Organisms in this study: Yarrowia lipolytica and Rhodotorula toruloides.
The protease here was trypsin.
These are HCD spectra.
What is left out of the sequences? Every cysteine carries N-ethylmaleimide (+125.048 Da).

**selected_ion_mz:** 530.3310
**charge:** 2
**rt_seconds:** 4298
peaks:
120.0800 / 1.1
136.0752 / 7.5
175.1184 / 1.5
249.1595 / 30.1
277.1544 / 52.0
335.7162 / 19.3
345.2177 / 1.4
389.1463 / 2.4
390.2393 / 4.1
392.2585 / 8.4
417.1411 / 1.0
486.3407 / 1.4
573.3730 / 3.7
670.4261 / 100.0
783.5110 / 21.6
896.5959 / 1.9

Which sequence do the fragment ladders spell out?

A precursor at m/z 530.3310 with charge 2+ means a neutral mass of 1058.647 Da.

The y ions, taken from the C-terminus, build up from water plus a proton (19.018):
y1 175.1184: +156.1006 = R
y? 486.3407: +311.2223 = a gap of unknown composition
y? 573.3730: +87.0323 = S
y? 670.4261: +97.0531 = P
y? 783.5110: +113.0849 = L/I
y? 896.5959: +113.0849 = L/I
From the last y ion to the whole peptide (MH+): 163.06 = Y

The b ions, taken from the N-terminus, build up from a proton (1.007):
b2 277.1544: +276.1471 = a gap consistent with L/I + Y
b3 390.2393: +113.0849 = L/I

Putting the steps together: YLLPS[311.2223 Da]R. This is not a full sequence. Read L as L or I.

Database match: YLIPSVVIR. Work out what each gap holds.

The gap of 311.2223 is VVI, calculated 311.221.
Peptide mass: 1058.649 Da (calculated).

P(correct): 99%
Ion assignments: imm(Y) = 136.0752, y1 = 175.1184, a2 = 249.1595, b2 = 277.1544, y6²⁺ = 335.7162, b3 = 390.2393, y7²⁺ = 392.2585, y4 = 486.3407, y5 = 573.3730, y6 = 670.4261, y7 = 783.5110, y8 = 896.5959